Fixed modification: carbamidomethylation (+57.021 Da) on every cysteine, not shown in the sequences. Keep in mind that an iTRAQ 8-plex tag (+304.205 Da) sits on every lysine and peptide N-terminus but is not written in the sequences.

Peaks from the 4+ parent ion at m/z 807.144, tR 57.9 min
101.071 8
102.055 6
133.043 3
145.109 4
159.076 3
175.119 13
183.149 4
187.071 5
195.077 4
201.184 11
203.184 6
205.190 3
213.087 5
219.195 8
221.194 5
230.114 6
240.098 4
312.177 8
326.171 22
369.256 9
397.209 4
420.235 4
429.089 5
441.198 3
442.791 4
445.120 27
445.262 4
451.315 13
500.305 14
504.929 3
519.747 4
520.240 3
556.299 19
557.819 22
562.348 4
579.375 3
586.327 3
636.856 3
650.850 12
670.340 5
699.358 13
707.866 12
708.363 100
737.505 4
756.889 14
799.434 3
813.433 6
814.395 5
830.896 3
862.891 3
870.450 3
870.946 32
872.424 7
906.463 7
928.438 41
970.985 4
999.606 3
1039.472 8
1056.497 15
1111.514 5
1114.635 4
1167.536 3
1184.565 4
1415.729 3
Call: KFDDGEDPLDAETQQGGGSNPFHR
Confidence in the match: 99%
Competing matches: -
PTMs: only the fixed ones
Formula: C124[13C]14H209N39[15N]2O48
Matched intensity: 74%
Cleavages seen: 20 of 23
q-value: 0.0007
Source protein: DnaJ homolog subfamily C member 3 (Dnajc3, Q9R0T3)
Residues: 457-480
Precursor neutral mass: 3224.547 Da
Stretches of unproven order: G18-S19, P21-F22
Ions assigned:
175.119 y_1
312.177 y_2
556.299 y_4
670.340 y_5
814.395 y_7
928.438 y_9
1056.497 y_10
1184.565 y_11
737.505 b_1
369.256 b_1 2+
442.791 b_2 2+
999.606 b_3
500.305 b_3 2+
1114.635 b_4
557.819 b_4 2+
586.327 b_5 2+
650.850 b_6 2+
1415.729 b_7
708.363 b_7 2+
756.889 b_8 2+
813.433 b_9 2+
870.946 b_10 2+
906.463 b_11 2+
970.985 b_12 2+
1039.472 y_10-NH3
519.747 y_10-H2O 2+
520.240 y_10-NH3 2+
1167.536 y_11-NH3
699.358 b_7-H2O 2+
159.076 int(GE-CO)
187.071 int(GE)
213.087 int(DP)
230.114 int(TQ)
326.171 int(DPL)
397.209 int(PLDA)
441.198 int(DPLD)
101.071 imm. Q
102.055 imm. E

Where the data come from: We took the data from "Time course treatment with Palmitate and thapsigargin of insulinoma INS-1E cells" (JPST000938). The sample derives from Rattus rattus. Sample details: material: INS-1E insulinoma cells; strain: INS-1E. enzyme=trypsin. Instrument: LTQ Orbitrap Velos; fragmentation: HCD.